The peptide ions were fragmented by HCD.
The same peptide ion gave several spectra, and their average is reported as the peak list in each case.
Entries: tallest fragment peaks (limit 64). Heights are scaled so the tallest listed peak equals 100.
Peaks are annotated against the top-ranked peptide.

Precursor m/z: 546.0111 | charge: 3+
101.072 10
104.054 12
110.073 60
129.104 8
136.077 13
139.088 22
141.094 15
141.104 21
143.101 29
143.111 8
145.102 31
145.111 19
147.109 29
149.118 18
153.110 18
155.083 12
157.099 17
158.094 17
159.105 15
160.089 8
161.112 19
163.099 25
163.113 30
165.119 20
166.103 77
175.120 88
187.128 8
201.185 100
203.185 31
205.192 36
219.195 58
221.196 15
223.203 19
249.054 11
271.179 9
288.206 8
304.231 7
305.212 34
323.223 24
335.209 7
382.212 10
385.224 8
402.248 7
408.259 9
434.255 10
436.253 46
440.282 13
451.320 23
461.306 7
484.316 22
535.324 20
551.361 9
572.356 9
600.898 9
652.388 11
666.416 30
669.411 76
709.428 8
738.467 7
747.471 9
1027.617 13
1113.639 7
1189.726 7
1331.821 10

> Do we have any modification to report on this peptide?
Yes (an iTRAQ 8-plex tag on the N-terminus and an iTRAQ 8-plex tag on K3).

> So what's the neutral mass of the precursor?
1635.011 Da, from (m/z − 1.00728) × 3.

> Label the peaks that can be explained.
175.12 y1 +R, 288.21 y2 +L, 402.25 y3 +N, 572.36 y5 +GI, 669.41 y6 +P, 335.21 y6++, 551.36 y7++ +K(+304.21), 600.90 y8++ +V, 436.25 b1 +(+304.21)-M, 535.32 b2 +V, 484.32 b3++ +K(+304.21), 158.09 y1-NH3, 271.18 y2-NH3, 385.22 y3-NH3, 652.39 y6-NH3, 408.26 a1, 382.21 internal PGIN, 104.05 imm. M, 305.21 cleaved tag

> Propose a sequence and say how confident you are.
{"(+304.21)-MVK(+304.21)PGINLR": 0.99}

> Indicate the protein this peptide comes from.
Methionine aminopeptidase (map, P0AE18), residues 139 to 147.

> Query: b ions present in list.
b1, b2 and b3.

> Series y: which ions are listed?
y1, y2, y3, y5, y6, y7 and y8.

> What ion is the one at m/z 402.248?
m/z 402.248 is identified as y3, representing the last 3 residues (NLR), charge 1+.